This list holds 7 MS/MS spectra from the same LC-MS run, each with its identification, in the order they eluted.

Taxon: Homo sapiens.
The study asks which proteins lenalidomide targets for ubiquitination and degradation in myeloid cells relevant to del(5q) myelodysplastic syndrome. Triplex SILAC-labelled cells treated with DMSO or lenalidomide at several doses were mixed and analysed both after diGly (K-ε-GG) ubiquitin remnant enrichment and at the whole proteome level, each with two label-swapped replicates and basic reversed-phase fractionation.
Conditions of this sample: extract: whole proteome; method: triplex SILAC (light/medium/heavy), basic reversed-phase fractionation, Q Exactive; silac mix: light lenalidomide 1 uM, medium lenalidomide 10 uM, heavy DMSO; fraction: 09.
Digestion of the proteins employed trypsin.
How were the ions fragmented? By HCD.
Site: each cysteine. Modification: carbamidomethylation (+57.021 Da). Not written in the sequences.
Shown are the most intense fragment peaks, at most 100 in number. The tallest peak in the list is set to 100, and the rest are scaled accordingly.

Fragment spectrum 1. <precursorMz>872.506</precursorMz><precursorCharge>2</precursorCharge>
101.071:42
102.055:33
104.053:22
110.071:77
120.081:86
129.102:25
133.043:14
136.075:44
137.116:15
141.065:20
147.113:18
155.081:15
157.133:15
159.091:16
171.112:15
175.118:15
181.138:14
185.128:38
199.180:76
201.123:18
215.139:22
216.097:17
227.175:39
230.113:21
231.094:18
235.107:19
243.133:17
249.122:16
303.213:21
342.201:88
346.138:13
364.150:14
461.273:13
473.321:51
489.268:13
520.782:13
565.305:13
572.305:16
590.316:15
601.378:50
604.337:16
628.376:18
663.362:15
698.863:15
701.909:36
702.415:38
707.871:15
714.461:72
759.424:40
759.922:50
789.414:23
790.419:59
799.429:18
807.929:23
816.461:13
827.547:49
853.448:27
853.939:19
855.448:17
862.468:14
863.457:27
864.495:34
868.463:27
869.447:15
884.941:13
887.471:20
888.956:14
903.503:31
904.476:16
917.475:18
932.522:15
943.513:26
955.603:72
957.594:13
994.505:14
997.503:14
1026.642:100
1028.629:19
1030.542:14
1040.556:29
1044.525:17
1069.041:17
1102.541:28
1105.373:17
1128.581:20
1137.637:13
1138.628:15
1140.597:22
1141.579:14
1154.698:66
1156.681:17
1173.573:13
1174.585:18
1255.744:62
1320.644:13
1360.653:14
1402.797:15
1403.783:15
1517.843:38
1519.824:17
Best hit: LLDFTQAQILQGLRK
Confidence in the match: 99%
Modifications: none | Monoisotopic mass: 1743.0043 Da | Bonds covered: 12 of 14 | Organism: Homo sapiens
Matched peaks: 1026.64 [y9]; 342.20 [b3]; 120.08 [imm(F)]; 199.18 [a2]; 714.46 [y6]; 955.60 [y8]; 1154.70 [y10]; 1255.74 [y11]; 473.32 [y4]; 601.38 [y5]; 759.92 [y13(2+)+i]; 827.55 [y7]; 101.07 [imm(Q)]; 759.42 [y13(2+)]; 227.18 [b2]; 1517.84 [y13]; 702.42 [y12(2+)+i]; 701.91 [y12(2+)]; 129.10 [y1-H2O]; 789.41 [b7]; 303.21 [y2]; 230.11 [internal TQ]; 917.48 [b8]; 147.11 [y1]; 628.38 [y11(2+)]; 572.31 [b5-H2O]; 249.12 [internal FT]; 590.32 [b5]; 1402.80 [y12]; 171.11 [internal GL]; 1030.54 [b9]; 364.15 [internal DFT]; 346.14 [internal DFT-H2O]; 461.27 [a4]; 489.27 [b4]

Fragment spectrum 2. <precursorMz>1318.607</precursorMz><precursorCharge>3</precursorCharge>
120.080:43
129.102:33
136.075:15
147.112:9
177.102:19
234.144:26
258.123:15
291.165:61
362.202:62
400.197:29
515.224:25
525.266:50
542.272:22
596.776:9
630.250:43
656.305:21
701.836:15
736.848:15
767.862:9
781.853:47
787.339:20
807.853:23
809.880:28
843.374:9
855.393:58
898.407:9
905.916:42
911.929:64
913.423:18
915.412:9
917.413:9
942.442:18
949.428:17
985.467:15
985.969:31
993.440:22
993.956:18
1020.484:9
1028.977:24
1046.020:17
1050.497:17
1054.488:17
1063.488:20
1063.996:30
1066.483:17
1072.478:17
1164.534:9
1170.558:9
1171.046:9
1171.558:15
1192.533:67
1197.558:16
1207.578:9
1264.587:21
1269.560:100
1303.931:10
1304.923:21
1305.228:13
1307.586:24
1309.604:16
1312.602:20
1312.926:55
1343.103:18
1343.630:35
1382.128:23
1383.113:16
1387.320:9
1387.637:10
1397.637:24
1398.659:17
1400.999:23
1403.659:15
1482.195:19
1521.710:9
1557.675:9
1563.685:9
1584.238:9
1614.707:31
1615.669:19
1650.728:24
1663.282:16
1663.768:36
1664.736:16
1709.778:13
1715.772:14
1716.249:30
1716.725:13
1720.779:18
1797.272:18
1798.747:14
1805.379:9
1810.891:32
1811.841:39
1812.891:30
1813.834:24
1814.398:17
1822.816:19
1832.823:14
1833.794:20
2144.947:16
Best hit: YVHDDGRVSYPLCFIFSSPVGCKPEQQMMYAGSK
Confidence in the match: 99%
Modifications: only the fixed ones | Monoisotopic mass: 3952.8045 Da | Bonds covered: 25 of 33 | Organism: Homo sapiens
Matched peaks: 1269.56 [y11]; 1192.53 [b10]; 911.93 [b15(2+)]; 362.20 [y4]; 291.17 [y3]; 855.39 [b14(2+)]; 1312.93 [parent-NH3(3+)]; 525.27 [y5]; 781.85 [b13(2+)]; 630.25 [b5]; 120.08 [imm(F)]; 905.92 [y16(2+)]; 129.10 [y1-H2O]; 1614.71 [y14]; 985.97 [b16(2+)+i]; 1064.00 [b18-NH3(2+)]; 400.20 [b3]; 234.14 [y2]; 515.22 [b4]; 1028.98 [b17(2+)]; 1397.64 [y12]; 807.85 [y14(2+)]; 542.27 [internal PVGCK]; 656.31 [y6]; 1063.49 [b18-H2O(2+)]; 1312.60 [parent-H2O(3+)]; 787.34 [y7]; 942.44 [b8]; 1066.48 [y19(2+)]; 949.43 [y17(2+)]; 701.84 [b12(2+)]; 136.08 [imm(Y)]; 985.47 [b16(2+)]; 1709.78 [b14]; 843.37 [b7]; 147.11 [y1]; 915.41 [y8]; 1584.24 [b27(2+)]; 1557.68 [y13]; 1164.53 [a10]; 596.78 [b10(2+)]; 1170.56 [b20(2+)]

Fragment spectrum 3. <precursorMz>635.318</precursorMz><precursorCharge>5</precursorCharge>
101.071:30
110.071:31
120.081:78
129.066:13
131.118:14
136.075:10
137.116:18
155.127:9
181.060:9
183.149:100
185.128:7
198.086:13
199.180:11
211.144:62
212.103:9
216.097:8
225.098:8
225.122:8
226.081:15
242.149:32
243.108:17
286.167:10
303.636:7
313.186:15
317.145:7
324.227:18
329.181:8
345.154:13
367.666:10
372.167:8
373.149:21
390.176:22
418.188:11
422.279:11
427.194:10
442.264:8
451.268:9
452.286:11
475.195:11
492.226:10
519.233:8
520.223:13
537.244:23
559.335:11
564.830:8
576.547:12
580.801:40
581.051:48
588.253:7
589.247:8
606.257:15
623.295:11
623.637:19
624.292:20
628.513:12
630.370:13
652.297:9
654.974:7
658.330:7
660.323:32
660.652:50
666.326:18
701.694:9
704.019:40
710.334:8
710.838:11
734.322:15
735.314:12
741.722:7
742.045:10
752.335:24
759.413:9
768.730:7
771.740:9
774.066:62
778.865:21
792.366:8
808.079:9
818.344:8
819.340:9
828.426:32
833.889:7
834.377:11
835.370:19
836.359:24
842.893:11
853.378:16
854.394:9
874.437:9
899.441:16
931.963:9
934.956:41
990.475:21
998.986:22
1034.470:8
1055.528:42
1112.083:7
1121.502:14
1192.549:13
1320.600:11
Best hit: QNFFSQTPILQALQHVQASCDEAHKM[+15.9949]K
Confidence in the match: 90%
Modifications: oxidation on M26 | Monoisotopic mass: 3171.5230 Da | Bonds covered: 18 of 26 | Organism: Homo sapiens
Matched peaks: 120.08 [imm(F)]; 774.07 [y20(3+)]; 1055.53 [y18(2+)]; 934.96 [y16(2+)]; 704.02 [y18(3+)]; 110.07 [imm(H)]; 101.07 [a1]; 752.34 [b6]; 836.36 [b7-NH3]; 537.24 [b4]; 998.99 [y17(2+)]; 390.18 [b3]; 778.87 [y13(2+)]; 373.15 [b3-NH3]; 990.48 [y17-NH3(2+)]; 624.29 [b5]; 623.64 [y16(3+)]; 835.37 [b7-H2O]; 666.33 [y17(3+)]; 243.11 [b2]; 853.38 [b7]; 899.44 [y15(2+)]; 734.32 [b6-H2O]; 226.08 [b2-NH3]; 1121.50 [y9]; 520.22 [b4-NH3]; 735.31 [b6-NH3]; 842.89 [y14(2+)]; 710.84 [y12(2+)+i]; 1320.60 [y11]; 834.38 [y14-NH3(2+)]; 874.44 [y7]; 519.23 [b4-H2O]; 710.33 [y12(2+)]; 372.17 [b3-H2O]; 225.10 [b2-H2O]; 1034.47 [y8]; 1112.08 [y19(2+)]; 741.72 [y19(3+)]; 588.25 [y10-NH3(2+)]; 833.89 [y14-H2O(2+)]

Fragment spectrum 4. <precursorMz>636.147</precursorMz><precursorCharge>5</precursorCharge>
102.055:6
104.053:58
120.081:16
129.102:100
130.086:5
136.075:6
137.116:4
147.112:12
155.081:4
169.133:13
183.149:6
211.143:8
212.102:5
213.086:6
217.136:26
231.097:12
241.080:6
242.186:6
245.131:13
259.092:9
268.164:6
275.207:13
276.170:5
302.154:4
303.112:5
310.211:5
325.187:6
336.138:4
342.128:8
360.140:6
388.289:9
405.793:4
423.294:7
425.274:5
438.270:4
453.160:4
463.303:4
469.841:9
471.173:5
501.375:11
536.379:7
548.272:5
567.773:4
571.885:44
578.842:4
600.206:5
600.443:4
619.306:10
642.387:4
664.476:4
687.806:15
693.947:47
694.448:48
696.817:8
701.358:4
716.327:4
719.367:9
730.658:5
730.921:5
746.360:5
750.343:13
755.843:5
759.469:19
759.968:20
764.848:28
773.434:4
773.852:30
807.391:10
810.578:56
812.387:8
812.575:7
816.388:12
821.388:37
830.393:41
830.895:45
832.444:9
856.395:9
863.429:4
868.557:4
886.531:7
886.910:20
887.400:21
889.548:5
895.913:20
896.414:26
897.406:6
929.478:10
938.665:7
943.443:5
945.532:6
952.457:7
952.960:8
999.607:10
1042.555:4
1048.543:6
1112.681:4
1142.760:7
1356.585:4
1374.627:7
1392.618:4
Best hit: EETEELKRFDDPGLMLMGFKPLVLLKK
Confidence in the match: 99%
Modifications: none | Monoisotopic mass: 3175.7025 Da | Bonds covered: 16 of 26 | Organism: Homo sapiens
Matched peaks: 129.10 [y1-H2O]; 104.05 [imm(M)]; 810.58 [y7]; 694.45 [y12(2+)+i]; 693.95 [y12(2+)]; 830.90 [b14(2+)+i]; 571.89 [y10(2+)]; 830.39 [b14(2+)]; 821.39 [b14-H2O(2+)]; 773.85 [b13(2+)]; 764.85 [b13-H2O(2+)]; 896.41 [b15(2+)+i]; 217.14 [internal LM-CO]; 887.40 [b15-NH3(2+)]; 759.97 [y13(2+)+i]; 886.91 [b15-H2O(2+)]; 895.91 [b15(2+)]; 759.47 [y13(2+)]; 120.08 [imm(F)]; 687.81 [b11-H2O(2+)]; 275.21 [y2]; 245.13 [internal LM]; 147.11 [y1]; 231.10 [a2]; 501.38 [y4]; 388.29 [y3]; 259.09 [b2]; 469.84 [y8(2+)]; 952.96 [b16(2+)+i]; 696.82 [b11(2+)]; 342.13 [b3-H2O]; 211.14 [internal PL]; 1142.76 [y10]; 423.29 [internal PLVL]; 536.38 [internal PLVLL]; 938.67 [y8]; 952.46 [b16(2+)]; 183.15 [internal PL-CO]; 102.06 [a1]; 242.19 [internal LK]; 213.09 [internal DP]; 268.16 [internal PGL]; 241.08 [b2-H2O]; 360.14 [b3]; 130.09 [y1-NH3]; 276.17 [internal FK]; 943.44 [b16-H2O(2+)]; 310.21 [internal PLV]; 425.27 [y11(3+)]; 471.17 [b4-H2O]; 405.79 [y7(2+)]; 664.48 [internal PLVLLK]; 1392.62 [b11]; 155.08 [internal PG]; 600.44 [y5]; 336.14 [internal MGF]; 773.43 [y20(3+)]; 302.15 [internal GLM]

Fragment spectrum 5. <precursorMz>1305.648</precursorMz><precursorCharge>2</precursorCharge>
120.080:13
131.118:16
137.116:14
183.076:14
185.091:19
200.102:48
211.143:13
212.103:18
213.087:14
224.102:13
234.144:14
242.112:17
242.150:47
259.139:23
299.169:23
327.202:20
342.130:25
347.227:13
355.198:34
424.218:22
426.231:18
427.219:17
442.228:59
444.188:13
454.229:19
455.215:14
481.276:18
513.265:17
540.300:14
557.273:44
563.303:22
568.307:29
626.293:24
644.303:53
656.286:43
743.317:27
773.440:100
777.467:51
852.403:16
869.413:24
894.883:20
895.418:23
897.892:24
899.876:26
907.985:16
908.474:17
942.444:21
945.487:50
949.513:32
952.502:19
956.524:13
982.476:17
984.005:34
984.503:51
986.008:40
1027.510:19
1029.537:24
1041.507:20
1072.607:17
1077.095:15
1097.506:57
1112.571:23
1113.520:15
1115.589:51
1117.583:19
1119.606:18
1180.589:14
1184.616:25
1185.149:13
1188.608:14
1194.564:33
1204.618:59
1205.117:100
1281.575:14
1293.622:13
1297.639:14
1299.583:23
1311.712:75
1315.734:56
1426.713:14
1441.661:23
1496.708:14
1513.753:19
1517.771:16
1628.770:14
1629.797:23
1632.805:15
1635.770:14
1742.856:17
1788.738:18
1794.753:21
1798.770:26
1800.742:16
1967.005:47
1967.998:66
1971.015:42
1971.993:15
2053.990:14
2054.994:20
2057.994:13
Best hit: AMPSGLSPGALDSDPVGLGDPLSEISK
Confidence in the match: 99%
Modifications: none | Monoisotopic mass: 2609.2894 Da | Bonds covered: 15 of 26 | Organism: Homo sapiens
Matched peaks: 1205.12 [y25(2+)+i]; 773.44 [y7]; 1311.71 [y13]; 1968.00 [y20+i]; 1204.62 [y25(2+)]; 442.23 [internal PSGLS]; 644.30 [b7]; 1115.59 [y11]; 984.50 [y20(2+)+i]; 945.49 [y9]; 242.15 [internal GAL]; 1967.01 [y20]; 557.27 [b6]; 984.01 [y20(2+)]; 355.20 [internal PSGL]; 869.41 [b10]; 626.29 [b7-H2O]; 1299.58 [b14]; 1112.57 [y23(2+)]; 563.30 [y5]; 2054.99 [y21+i]; 327.20 [internal VGLG]; 454.23 [internal PGALD]; 1513.75 [y15]; 1027.51 [y21(2+)]; 242.11 [internal PSG]; 427.22 [internal PLSE]; 1628.77 [y16]; 234.14 [y2]; 1281.58 [b14-H2O]; 2053.99 [y21]; 540.30 [internal PLSEI]; 444.19 [b5]; 224.10 [internal PSG-H2O]; 347.23 [y3]

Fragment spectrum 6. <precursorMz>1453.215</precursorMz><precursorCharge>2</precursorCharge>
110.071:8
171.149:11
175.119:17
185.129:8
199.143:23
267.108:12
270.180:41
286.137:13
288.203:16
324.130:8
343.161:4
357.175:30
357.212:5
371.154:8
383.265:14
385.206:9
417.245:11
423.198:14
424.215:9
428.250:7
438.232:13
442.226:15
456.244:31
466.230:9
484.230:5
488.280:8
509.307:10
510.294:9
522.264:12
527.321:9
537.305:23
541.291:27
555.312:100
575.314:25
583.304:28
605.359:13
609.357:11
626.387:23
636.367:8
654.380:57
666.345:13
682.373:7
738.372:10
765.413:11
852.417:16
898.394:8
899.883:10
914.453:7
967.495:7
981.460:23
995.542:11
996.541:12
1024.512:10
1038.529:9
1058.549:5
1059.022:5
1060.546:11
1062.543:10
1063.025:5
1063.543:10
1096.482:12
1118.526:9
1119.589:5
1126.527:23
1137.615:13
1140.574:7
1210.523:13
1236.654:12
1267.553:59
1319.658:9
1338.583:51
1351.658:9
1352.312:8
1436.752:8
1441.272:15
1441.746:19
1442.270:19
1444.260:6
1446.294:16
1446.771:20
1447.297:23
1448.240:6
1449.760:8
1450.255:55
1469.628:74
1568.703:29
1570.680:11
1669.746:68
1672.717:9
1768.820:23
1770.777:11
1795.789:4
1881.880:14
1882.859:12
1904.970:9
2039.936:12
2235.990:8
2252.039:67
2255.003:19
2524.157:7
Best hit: VVALGDVPDGTLVTVMAGNDENYSAELR
Confidence in the match: 99%
Modifications: none | Monoisotopic mass: 2904.4175 Da | Bonds covered: 23 of 27 | Organism: Homo sapiens
Matched peaks: 555.31 [b6]; 1469.63 [y13]; 1669.75 [y15]; 2252.04 [y21]; 1267.55 [y11]; 654.38 [b7]; 1338.58 [y12]; 270.18 [b3]; 357.18 [internal ALGD]; 1568.70 [y14]; 583.30 [internal PDGTLV]; 575.31 [y5]; 981.46 [y8]; 626.39 [a7]; 1768.82 [y16]; 199.14 [b2]; 1126.53 [y21(2+)]; 537.31 [b6-H2O]; 175.12 [y1]; 288.20 [y2]; 852.42 [y7]; 383.27 [b4]; 1881.88 [y17]; 1137.62 [b12]; 286.14 [internal LGD]; 1210.52 [y10]; 1096.48 [y9]; 2039.94 [y19]; 417.25 [y3]; 171.15 [a2]; 738.37 [y6]; 1024.51 [b11]; 385.21 [internal LGDV]; 527.32 [a6]; 185.13 [internal AL]; 636.37 [b7-H2O]; 488.28 [y4]; 371.15 [internal PDGT]; 1119.59 [b12-H2O]

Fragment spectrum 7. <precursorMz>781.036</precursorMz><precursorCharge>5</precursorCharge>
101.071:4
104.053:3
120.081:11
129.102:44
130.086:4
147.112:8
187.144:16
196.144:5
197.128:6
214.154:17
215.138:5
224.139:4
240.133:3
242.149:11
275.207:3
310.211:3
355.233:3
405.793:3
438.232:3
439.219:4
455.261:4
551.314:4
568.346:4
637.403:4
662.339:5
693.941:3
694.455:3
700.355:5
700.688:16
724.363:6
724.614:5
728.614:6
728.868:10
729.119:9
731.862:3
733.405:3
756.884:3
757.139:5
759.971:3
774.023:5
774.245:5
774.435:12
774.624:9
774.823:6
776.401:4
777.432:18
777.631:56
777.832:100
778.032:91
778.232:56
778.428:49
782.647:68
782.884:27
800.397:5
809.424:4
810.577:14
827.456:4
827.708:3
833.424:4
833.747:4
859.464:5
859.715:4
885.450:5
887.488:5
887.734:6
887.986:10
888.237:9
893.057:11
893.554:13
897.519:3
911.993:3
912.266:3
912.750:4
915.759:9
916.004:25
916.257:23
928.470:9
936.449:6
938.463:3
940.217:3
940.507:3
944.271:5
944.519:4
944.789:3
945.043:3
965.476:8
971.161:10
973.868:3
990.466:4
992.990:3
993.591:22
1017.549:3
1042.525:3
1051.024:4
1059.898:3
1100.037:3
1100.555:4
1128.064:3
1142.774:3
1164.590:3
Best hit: QIILEKEETEELKRFDDPGLMLMGFKPLVLLKK
Confidence in the match: 90%
Modifications: none | Monoisotopic mass: 3900.1508 Da | Bonds covered: 9 of 32 | Organism: Homo sapiens
Matched peaks: 777.83 [parent-NH3(5+)+i]; 778.03 [parent-NH3(5+)+2i]; 778.23 [parent-NH3(5+)+3i]; 777.63 [parent-NH3(5+)]; 129.10 [y1-H2O]; 777.43 [parent-H2O(5+)]; 214.15 [a2]; 810.58 [y7]; 893.55 [y16(2+)+i]; 120.08 [imm(F)]; 242.15 [b2]; 893.06 [y16(2+)]; 147.11 [y1]; 101.07 [a1]; 224.14 [b2-H2O]; 637.40 [y11(2+)]; 130.09 [y1-NH3]; 104.05 [imm(M)]; 693.94 [y12(2+)]; 1142.77 [y10]; 405.79 [y7(2+)]; 355.23 [b3]; 275.21 [y2]